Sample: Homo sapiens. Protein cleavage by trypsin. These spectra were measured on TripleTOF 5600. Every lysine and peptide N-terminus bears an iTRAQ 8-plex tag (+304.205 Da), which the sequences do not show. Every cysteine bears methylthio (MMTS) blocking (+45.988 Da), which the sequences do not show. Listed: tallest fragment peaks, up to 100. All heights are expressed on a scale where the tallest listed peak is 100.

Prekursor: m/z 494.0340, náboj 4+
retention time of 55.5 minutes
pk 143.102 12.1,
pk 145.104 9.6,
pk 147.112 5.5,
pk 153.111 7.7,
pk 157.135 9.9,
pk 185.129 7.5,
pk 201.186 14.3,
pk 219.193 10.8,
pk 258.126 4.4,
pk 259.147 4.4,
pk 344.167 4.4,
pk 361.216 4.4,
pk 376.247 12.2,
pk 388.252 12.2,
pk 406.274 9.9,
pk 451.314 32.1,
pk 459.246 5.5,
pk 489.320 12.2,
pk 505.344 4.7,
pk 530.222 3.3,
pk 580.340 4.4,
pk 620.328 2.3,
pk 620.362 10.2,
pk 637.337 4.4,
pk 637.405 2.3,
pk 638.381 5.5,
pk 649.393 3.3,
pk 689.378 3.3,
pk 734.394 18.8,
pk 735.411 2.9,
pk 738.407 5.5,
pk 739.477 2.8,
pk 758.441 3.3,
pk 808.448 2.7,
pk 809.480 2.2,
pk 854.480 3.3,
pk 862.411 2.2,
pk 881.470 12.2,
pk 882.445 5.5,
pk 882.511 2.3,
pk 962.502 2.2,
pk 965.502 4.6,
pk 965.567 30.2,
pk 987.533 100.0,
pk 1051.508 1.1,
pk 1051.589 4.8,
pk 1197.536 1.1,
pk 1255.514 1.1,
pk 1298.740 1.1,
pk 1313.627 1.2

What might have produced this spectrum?
TVDNFVALATGEK
Confidence: confident

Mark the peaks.
451.314  y1
809.480  y5
620.362  b3
734.394  b4
881.470  b5
1051.589  b7

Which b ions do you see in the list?
b3, b4, b5 and b7.

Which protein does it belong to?
Peptidyl-prolyl cis-trans isomerase B (PPIB, P23284), residues 72 to 84.

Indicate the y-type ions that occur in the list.
y1 and y5.